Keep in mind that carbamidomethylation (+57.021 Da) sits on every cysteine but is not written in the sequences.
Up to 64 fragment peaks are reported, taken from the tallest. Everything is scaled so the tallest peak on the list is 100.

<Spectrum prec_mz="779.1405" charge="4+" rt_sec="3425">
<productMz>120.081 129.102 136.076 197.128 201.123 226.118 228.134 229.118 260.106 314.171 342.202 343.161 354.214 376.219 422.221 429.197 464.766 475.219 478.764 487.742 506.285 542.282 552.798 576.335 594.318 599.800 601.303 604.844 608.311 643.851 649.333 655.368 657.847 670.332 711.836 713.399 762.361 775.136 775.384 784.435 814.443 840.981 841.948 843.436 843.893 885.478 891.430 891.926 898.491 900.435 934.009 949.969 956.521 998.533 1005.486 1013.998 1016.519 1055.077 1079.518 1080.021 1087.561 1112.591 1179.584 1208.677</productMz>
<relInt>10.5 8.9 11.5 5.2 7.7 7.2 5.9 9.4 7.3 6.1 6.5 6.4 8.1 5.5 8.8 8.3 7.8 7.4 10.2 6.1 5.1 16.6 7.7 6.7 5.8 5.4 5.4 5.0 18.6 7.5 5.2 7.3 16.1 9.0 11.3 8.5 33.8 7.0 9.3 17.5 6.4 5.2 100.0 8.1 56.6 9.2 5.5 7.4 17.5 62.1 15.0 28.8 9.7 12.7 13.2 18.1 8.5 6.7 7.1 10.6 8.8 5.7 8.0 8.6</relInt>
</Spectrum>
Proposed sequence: PQKFINDLMQVLYTNEYMATHSLTGAK 0.99
Modifications: none; Formula: C139H217N35O42S2; Calculated mass: 3112.5362 Da; Cleavages seen: 17 of 26; Order taken from the database: P1-Q2, F4-D7, N15-E16, S22-L23, T24-K27
Peak identities: 120.081 is immonium F, 129.102 is y(1)-H2O, 136.076 is immonium Y, 201.123 is y(2)-NH3, 226.118 is b(2), 228.134 is int. IN, 229.118 is int. DL, 260.106 is int. MQ, 343.161 is int. IND, 354.214 is b(3), 376.219 is y(4), 422.221 is b(7)²⁺, 478.764 is b(8)²⁺, 576.335 is y(6), 599.800 is b(10)-NH3²⁺, 608.311 is b(10)²⁺, 649.333 is b(11)-NH3²⁺, 657.847 is b(11)²⁺, 711.836 is y(13)²⁺, 713.399 is y(7), 762.361 is y(14)²⁺, 814.443 is y(8), 843.436 is b(7), 843.893 is y(15)²⁺, 885.478 is y(9), 891.430 is y(16)-H2O²⁺, 891.926 is y(16)-NH3²⁺, 900.435 is y(16)²⁺, 949.969 is y(17)²⁺, 956.521 is b(8), 1005.486 is y(18)-NH3²⁺, 1013.998 is y(18)²⁺, 1016.519 is y(10), 1079.518 is y(19)²⁺, 1080.021 is y(19)²⁺ M+1, 1087.561 is b(9), 1179.584 is y(11)

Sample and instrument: Recorded for this sample: run type: standard. Fragmentation method: HCD. Sample: chemically synthesised peptides.